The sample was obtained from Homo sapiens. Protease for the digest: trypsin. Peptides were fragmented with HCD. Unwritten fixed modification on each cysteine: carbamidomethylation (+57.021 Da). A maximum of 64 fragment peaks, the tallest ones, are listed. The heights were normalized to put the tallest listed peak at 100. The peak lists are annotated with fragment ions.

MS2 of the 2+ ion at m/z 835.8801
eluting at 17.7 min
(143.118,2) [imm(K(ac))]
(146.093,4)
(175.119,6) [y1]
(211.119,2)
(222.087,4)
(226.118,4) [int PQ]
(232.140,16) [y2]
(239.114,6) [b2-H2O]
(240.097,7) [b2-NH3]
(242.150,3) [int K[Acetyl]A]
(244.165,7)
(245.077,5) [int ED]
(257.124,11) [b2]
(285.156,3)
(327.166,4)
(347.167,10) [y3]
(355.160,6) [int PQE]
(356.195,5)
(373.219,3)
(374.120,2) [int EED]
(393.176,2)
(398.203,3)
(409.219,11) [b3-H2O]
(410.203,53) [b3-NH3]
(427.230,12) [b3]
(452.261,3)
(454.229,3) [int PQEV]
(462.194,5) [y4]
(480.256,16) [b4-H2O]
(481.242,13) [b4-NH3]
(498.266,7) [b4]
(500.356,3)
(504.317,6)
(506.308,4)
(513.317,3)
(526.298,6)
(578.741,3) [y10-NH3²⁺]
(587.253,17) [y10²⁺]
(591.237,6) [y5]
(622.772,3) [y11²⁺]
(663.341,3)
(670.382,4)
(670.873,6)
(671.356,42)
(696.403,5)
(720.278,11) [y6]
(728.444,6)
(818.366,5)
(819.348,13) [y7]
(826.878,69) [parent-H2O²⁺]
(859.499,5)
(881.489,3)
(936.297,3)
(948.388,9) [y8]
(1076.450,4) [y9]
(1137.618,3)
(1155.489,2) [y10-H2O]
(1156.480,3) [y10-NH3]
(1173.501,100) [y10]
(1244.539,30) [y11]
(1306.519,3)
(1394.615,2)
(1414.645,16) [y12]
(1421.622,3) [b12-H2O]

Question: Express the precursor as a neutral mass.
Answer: It comes to 1669.746 Da, via (m/z − 1.00728) × 2.

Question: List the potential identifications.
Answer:
1. QQK[Acetyl]APQEVEEDDGR: very likely, 90%

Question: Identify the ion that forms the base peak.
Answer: For m/z 1173.501, the assignment is y10: the last 10 residues (PQEVEEDDGR), charge 1+.

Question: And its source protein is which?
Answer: Transforming acidic coiled-coil-containing protein 3 (TACC3, Q9Y6A5), residues 374 to 387.

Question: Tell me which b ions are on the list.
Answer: b2, b3 and b4.